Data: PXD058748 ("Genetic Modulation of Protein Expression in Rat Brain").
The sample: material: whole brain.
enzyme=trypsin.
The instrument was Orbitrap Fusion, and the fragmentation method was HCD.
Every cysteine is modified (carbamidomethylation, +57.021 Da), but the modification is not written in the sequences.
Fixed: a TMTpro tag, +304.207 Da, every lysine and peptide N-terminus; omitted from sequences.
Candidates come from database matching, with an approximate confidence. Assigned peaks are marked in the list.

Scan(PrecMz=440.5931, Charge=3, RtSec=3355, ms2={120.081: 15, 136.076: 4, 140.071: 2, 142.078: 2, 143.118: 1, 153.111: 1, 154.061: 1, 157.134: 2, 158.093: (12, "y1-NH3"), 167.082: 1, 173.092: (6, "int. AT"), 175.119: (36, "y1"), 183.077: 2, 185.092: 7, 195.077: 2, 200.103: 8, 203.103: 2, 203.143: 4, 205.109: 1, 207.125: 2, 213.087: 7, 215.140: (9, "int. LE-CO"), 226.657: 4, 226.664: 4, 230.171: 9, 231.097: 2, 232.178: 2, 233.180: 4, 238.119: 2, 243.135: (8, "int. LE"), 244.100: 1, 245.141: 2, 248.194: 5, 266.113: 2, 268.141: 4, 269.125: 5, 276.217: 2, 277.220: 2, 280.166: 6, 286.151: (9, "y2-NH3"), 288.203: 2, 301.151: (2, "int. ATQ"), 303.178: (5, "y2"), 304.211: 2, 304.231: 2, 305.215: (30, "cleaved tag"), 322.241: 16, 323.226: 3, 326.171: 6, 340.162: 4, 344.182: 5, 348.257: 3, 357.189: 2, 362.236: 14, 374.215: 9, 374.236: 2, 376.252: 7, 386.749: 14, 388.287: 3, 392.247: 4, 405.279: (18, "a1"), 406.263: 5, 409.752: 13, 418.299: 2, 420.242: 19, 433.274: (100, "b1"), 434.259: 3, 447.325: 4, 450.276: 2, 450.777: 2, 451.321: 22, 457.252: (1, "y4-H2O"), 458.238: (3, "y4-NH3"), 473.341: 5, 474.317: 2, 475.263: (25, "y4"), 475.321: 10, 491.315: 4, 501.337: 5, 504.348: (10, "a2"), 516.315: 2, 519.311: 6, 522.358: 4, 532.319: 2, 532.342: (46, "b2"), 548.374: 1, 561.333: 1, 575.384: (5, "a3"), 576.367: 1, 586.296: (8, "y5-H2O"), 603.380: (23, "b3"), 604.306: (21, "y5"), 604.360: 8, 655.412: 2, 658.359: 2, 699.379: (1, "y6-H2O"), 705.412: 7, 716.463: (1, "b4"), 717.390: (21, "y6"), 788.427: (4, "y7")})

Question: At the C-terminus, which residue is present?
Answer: R, that is, arginine.

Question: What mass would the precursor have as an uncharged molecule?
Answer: Neutral mass = 3 × (m/z − 1.00728) = 1318.757 Da.

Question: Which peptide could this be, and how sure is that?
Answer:
  QVALEATQR | highly likely
  QVALETAQR | less likely

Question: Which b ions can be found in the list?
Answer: b1, b2, b3 and b4.

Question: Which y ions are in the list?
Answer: y1, y2, y4, y5, y6 and y7.